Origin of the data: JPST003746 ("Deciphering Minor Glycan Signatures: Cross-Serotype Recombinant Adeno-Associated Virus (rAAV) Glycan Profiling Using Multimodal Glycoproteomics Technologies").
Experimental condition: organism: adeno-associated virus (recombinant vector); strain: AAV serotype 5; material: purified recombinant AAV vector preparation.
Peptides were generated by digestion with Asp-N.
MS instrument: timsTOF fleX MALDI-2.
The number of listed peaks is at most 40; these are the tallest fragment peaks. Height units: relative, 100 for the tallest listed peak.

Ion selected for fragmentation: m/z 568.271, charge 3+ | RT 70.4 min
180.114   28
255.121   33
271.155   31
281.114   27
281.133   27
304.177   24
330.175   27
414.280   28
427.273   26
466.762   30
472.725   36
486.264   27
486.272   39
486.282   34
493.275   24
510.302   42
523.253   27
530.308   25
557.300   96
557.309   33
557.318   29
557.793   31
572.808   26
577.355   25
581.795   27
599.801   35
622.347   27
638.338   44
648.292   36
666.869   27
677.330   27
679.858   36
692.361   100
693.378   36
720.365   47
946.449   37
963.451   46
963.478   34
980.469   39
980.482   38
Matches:
- DRTIAYENKALM[+15.9949]LC[+45.9877] (90%)
Observed mass: 1701.791 Da
Matched peaks:
b4	486.264
b5	557.300
b10++	581.795
b11++	638.338
b6	720.365
b8	963.451